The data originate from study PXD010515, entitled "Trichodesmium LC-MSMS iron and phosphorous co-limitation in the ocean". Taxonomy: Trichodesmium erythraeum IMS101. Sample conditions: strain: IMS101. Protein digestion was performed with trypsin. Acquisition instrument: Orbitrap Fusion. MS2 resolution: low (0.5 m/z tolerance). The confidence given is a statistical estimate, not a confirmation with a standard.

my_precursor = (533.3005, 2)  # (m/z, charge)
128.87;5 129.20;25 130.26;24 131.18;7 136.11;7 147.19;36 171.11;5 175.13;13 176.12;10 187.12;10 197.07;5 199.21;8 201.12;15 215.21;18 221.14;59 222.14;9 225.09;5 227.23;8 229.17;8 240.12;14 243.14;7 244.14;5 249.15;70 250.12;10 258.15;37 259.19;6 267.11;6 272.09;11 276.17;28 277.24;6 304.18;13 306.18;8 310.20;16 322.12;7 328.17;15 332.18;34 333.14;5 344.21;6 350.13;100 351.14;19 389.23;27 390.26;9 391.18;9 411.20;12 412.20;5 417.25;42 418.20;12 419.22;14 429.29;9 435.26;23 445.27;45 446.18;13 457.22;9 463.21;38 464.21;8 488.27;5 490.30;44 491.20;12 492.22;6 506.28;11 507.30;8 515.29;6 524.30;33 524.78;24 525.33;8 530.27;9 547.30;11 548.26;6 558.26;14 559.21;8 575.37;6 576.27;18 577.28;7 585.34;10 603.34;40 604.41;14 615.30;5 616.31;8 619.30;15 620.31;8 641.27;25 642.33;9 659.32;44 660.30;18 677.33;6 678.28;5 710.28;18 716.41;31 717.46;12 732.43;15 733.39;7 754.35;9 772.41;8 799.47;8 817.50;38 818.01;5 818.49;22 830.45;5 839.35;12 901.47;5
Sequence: [Gln->pyro-Glu]-QHTLLTLEK
Est. probability: 0.99
Other possibilities: -
Modifications: cyclisation to pyroglutamate on the N-terminus | Formula: C48H80N12O15 | Precursor error: -0.2 ppm | Cleavages seen: 7 of 8 | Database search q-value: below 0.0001 | From protein: Lysozyme (Tery_3633, Q10YH6) | Protein's organism: Trichodesmium erythraeum | Precursor neutral mass: 1064.586 Da | Residues the ladder does not order: Q1-H2
Interpreted peaks:
mz,ion
147.19,y1
221.14,a2
249.15,b2
258.15,y2-H2O
276.17,y2
322.12,a3
332.18,b3-H2O
350.13,b3
351.14,b3 iso1
389.23,y3
390.26,y3 iso1
435.26,a4
463.21,b4
464.21,b4 iso1
490.30,y4
491.20,y4 iso1
524.30,parent-H2O(2+)
558.26,b5-H2O
576.27,b5
577.28,b5 iso1
585.34,y5-H2O
603.34,y5
604.41,y5 iso1
659.32,b6-H2O
677.33,b6
716.41,y6
717.46,y6 iso1
772.41,b7-H2O
799.47,y7-H2O
817.50,y7
901.47,b8-H2O